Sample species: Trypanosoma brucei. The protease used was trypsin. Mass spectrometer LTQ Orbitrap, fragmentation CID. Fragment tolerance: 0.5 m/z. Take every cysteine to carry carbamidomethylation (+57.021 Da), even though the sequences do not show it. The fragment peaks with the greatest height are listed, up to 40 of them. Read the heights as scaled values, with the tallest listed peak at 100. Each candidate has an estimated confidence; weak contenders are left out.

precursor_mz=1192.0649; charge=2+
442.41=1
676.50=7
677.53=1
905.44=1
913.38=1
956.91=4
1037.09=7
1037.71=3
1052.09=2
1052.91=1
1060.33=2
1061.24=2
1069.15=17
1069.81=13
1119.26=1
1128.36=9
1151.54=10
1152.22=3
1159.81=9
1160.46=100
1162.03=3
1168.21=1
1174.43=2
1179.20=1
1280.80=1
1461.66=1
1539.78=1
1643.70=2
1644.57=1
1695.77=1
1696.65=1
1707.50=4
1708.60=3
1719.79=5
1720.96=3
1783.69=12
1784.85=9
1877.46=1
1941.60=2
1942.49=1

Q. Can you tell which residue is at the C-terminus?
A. That is arginine (R).

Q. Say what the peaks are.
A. y_6 676.50; y_10 1151.54; y_15 1783.69; y_16 2+ 956.91; y_18 2+ 1069.15; b_14 1707.50; b_16 1941.60; y_6 isotope 677.53; b_14 isotope 1708.60; y_15 isotope 1784.85; b_16 isotope 1942.49

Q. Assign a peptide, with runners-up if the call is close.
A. M[Oxidation]VPQKPM[Oxidation]CVEVFNDYAPLGR
Estimated probability: 99%